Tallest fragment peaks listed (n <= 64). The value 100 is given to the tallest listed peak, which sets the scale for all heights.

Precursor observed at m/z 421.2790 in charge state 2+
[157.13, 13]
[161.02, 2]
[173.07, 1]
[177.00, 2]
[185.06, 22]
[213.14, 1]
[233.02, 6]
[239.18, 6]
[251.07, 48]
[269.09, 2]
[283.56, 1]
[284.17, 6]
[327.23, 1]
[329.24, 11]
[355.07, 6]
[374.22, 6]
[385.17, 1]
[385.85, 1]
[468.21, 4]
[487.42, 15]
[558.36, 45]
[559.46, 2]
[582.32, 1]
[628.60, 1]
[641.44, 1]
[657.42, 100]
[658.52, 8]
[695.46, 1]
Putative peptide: ALVALNLK - almost certain
Modified residues: none | Chemical formula: C39H72N10O10 | Monoisotopic mass: 840.5433 Da | Error: +0.2 ppm | Intensity explained: 76% | Residues whose order the peaks leave open: A1-L2
Peak annotations: 157.13 is a2, 185.06 is b2, 284.17 is b3, 329.24 is y6^2+, 355.07 is b4, 374.22 is y3, 468.21 is b5, 487.42 is y4, 558.36 is y5, 559.46 is y5 isotope, 582.32 is b6, 657.42 is y6, 658.52 is y6 isotope, 695.46 is b7

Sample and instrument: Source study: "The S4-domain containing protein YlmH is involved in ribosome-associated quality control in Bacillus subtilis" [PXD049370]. The specimen is from Bacillus subtilis subsp. subtilis str. 168. FLAG-tagged protein pulled down with anti-FLAG M2 beads from LB-grown cells, SDS-PAGE, in-gel trypsin digestion, C18 cleanup; Easy-nLC 1200, 50 cm C18 column, 60 min gradient, Q Exactive Plus, HCD, label-free. Recorded for this sample: strain: 168; material: cells; medium: LB; extract: anti-FLAG affinity pull-down, in-gel tryptic digest. The proteins were cleaved with trypsin. Analysis was carried out on Q Exactive Plus. Fragment masses are of low resolution, good to about 0.5 m/z.